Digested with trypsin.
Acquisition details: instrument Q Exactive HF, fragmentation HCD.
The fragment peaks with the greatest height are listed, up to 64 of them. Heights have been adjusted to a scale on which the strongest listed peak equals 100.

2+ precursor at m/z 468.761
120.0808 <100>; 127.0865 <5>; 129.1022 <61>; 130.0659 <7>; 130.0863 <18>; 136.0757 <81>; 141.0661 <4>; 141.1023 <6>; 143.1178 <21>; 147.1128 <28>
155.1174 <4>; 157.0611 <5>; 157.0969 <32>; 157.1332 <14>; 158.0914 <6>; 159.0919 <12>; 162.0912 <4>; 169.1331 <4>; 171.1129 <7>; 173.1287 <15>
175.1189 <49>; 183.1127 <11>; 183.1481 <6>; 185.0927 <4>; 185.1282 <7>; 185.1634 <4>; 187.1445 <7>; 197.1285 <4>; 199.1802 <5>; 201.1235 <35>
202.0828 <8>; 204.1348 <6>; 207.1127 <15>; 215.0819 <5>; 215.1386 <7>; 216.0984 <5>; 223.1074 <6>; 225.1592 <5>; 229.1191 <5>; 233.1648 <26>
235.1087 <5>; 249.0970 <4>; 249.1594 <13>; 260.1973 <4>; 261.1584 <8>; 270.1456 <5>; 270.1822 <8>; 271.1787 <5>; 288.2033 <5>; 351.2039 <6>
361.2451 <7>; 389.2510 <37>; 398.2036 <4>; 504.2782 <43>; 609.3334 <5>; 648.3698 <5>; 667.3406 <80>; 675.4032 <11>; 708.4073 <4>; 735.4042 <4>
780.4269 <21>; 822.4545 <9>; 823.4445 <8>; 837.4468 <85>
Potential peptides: {"VGLYDTLR": "99%"}
Modifications: none; Elemental formula: C42H69N11O13; Calculated mass: 935.5076 Da; Bonds covered: 7 of 7; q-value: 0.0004; Neutral mass: 935.507 Da; Order not fixed by the main ion series: none
Fragment annotation:
| m/z | ion |
|---|---|
| 129.1022 | a2 |
| 136.0757 | imm Y |
| 143.1178 | int. GL-CO |
| 157.0969 | b2 |
| 158.0914 | y1-NH3 |
| 171.1129 | int. GL |
| 175.1189 | y1 |
| 187.1445 | int. TL-CO |
| 197.1285 | int. TL-H2O |
| 215.1386 | int. TL |
| 270.1822 | b3 |
| 271.1787 | y2-NH3 |
| 288.2033 | y2 |
| 389.2510 | y3 |
| 504.2782 | y4 |
| 667.3406 | y5 |
| 780.4269 | y6 |
| 837.4468 | y7 |